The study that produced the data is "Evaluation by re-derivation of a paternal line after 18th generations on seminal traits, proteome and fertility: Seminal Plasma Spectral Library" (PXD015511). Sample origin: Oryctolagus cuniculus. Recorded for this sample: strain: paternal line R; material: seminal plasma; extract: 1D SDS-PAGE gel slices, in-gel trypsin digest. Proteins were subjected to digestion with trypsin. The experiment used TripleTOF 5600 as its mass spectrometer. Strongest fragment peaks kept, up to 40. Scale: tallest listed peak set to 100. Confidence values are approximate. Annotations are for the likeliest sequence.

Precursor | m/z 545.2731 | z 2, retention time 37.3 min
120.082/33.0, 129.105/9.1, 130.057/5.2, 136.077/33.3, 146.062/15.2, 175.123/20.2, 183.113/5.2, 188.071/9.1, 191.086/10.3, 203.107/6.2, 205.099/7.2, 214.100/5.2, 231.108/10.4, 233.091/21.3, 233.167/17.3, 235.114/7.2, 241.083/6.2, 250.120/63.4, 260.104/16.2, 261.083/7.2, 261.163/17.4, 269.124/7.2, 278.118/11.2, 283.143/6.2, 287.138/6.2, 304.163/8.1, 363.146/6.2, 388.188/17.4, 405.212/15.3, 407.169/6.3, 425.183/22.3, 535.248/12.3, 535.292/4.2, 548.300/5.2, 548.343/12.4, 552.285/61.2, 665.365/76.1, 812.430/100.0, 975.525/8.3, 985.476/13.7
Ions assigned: immonium F (120.082), immonium Y (136.077), int FI-CO (233.167), a2 (250.120), b2-H2O (260.104), int FI (261.163), b2 (278.118), y2-NH3 (287.138), y2 (304.163), y3-NH3 (388.188), y3 (405.212), b3-H2O (407.169), b3 (425.183), y4-NH3 (535.248), y4 (552.285), y5 (665.365), y6 (812.430)
Leading candidate: NYFIFTER
Confidence in the match: high
Theoretical neutral mass: 1088.5291 Da; Intensity explained: 71%; Bond coverage: 5 of 7; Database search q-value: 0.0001; Source protein: Prostate and testis expressed 2 (A0A5F9CUQ0); Taxon: Oryctolagus cuniculus; Observed mass: 1088.532 Da